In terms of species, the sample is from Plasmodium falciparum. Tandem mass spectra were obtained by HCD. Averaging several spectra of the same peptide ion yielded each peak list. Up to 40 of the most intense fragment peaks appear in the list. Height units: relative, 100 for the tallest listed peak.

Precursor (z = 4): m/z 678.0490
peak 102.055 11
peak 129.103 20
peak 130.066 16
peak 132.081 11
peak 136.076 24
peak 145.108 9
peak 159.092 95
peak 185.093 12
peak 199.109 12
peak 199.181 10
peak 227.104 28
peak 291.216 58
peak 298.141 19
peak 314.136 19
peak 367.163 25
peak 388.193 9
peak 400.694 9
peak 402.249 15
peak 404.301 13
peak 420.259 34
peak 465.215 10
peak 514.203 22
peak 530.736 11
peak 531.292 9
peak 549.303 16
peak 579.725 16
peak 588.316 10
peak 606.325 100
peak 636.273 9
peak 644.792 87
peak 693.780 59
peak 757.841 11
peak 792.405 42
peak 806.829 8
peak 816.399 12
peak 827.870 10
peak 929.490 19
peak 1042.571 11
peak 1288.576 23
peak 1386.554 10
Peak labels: 291.216 -> y1 | 420.259 -> y2 | 549.303 -> y3 | 606.325 -> y4 | 792.405 -> y5 | 514.203 -> b7(2+) | 579.725 -> b8(2+) | 636.273 -> b9(2+) | 1386.554 -> b10 | 693.780 -> b10(2+) | 806.829 -> b12(2+) | 402.249 -> y2-18 | 531.292 -> y3-18 | 588.316 -> y4-18 | 388.193 -> y5-17(2+) | 400.694 -> b6-98(2+) | 465.215 -> b7-98(2+) | 530.736 -> b8-98(2+) | 1288.576 -> b10-98 | 644.792 -> b10-98(2+) | 757.841 -> b12-98(2+) | 199.109 -> int PE-28 | 227.104 -> int PE | 298.141 -> int PEA | 102.055 -> Imm-E | 159.092 -> Imm-W | 145.108 -> intact tag
Leading candidate: (+144.10)-SNS(+79.97)RNDEMLDPEASFWGEEK(+144.10)
ID confidence: 50%
Runners-up: (+144.10)-S(+79.97)NSRNDEMLDPEASFWGEEK(+144.10), 50%
Positional isomers that this scan does not fully resolve.